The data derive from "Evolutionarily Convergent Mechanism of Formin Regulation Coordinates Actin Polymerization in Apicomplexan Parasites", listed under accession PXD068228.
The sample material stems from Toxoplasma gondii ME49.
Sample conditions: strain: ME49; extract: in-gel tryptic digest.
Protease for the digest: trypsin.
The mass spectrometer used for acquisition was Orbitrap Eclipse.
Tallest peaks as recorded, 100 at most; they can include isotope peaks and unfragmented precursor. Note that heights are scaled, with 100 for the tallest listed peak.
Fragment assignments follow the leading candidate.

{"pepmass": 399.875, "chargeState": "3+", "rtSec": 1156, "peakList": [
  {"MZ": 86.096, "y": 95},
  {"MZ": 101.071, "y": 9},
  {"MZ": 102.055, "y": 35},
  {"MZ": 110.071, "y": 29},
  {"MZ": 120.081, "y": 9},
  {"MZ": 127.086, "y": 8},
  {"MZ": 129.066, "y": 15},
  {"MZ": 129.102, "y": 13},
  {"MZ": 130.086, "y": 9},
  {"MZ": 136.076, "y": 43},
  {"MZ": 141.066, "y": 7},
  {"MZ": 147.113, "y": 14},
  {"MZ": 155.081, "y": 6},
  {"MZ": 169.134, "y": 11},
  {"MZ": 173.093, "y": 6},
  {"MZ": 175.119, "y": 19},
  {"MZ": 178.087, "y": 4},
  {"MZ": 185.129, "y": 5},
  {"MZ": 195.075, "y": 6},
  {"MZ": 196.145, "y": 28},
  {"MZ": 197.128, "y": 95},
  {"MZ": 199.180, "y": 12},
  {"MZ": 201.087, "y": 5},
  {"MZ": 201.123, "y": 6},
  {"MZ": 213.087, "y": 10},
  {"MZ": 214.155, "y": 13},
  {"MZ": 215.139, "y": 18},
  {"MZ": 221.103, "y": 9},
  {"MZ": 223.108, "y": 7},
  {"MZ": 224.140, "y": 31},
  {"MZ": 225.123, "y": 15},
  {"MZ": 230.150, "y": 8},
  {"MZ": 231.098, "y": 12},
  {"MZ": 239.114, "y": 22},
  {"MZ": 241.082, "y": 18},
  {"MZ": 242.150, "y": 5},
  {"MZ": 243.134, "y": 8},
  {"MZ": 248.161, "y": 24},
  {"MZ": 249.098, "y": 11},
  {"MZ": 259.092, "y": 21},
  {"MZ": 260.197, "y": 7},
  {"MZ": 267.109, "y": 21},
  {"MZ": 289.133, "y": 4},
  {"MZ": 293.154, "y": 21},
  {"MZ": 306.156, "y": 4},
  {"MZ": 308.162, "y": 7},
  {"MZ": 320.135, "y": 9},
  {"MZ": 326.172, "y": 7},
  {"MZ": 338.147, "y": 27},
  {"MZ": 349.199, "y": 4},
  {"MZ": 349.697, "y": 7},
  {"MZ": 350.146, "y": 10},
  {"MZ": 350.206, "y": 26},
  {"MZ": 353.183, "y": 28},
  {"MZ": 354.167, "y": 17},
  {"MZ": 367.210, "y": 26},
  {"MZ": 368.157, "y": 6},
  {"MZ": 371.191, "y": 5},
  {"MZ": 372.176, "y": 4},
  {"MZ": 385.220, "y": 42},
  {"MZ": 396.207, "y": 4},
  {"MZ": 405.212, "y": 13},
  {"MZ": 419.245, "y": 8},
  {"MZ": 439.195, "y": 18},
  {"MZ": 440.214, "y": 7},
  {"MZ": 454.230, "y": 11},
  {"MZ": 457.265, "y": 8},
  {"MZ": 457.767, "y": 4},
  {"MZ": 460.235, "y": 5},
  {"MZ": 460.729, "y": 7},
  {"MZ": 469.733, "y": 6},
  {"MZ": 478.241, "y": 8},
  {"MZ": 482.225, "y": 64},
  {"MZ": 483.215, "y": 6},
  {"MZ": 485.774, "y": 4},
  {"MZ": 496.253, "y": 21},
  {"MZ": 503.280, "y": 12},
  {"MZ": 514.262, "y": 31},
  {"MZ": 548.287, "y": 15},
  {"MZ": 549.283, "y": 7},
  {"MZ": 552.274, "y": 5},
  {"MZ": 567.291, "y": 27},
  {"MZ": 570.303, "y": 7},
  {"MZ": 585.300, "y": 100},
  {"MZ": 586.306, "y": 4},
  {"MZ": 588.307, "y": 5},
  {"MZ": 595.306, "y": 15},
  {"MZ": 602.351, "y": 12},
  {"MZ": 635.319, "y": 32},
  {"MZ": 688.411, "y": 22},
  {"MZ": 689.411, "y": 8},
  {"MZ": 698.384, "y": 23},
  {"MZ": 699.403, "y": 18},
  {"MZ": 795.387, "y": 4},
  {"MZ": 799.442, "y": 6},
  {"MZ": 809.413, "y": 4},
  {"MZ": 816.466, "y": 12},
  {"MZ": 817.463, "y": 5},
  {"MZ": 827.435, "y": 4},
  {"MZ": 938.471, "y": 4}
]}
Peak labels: 147.113 -> y1 +K, 248.161 -> y2 +T, 385.220 -> y3 +H, 514.262 -> y4 +E, 585.300 -> y5 +A, 293.154 -> y5++, 698.384 -> y6 +I, 349.697 -> y6++, 242.150 -> b2 +QL, 371.191 -> b3 +E, 129.102 -> y1-H2O, 130.086 -> y1-NH3, 230.150 -> y2-H2O, 367.210 -> y3-H2O, 496.253 -> y4-H2O, 567.291 -> y5-H2O, 809.413 -> y7-H2O, 405.212 -> y7-H2O++, 469.733 -> y8-H2O++, 224.140 -> b2-H2O, 225.123 -> b2-NH3, 353.183 -> b3-H2O, 354.167 -> b3-NH3, 482.225 -> b4-H2O, 595.306 -> b5-H2O, 795.387 -> b7-H2O, 101.071 -> a1, 214.155 -> a2, 173.093 -> AE-CO internal, 185.129 -> IA internal, 201.087 -> AE internal, 215.139 -> LE-CO internal, 221.103 -> HT-H2O internal, 231.098 -> EE-CO internal, 239.114 -> HT internal, 241.082 -> EE-H2O internal, 243.134 -> LE internal, 249.098 -> EH-H2O internal, 259.092 -> EE internal, 267.109 -> EH internal, 320.135 -> AEH-H2O internal, 338.147 -> AEH internal, 350.146 -> EHT-H2O internal, 368.157 -> EHT internal, 372.176 -> LEE internal, 439.195 -> AEHT internal, 86.096 -> immonium L/I, 102.055 -> immonium E, 110.071 -> immonium H, 586.306 -> y5 iso1
Assignment: QLEEIAEHTK
Posterior probability: 0.99
Modified residues: none | Chemical formula: C51H84N14O19 | Theoretical neutral mass: 1196.6037 Da | Explained intensity: 62% | Bonds covered: 8 of 9 | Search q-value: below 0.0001 | Protein match: L-lactate dehydrogenase (LDH1, A0A125YWC9) | Position in protein: 219-228 | Measured neutral mass: 1196.603 Da | Order not fixed by the main ion series: Q1-L2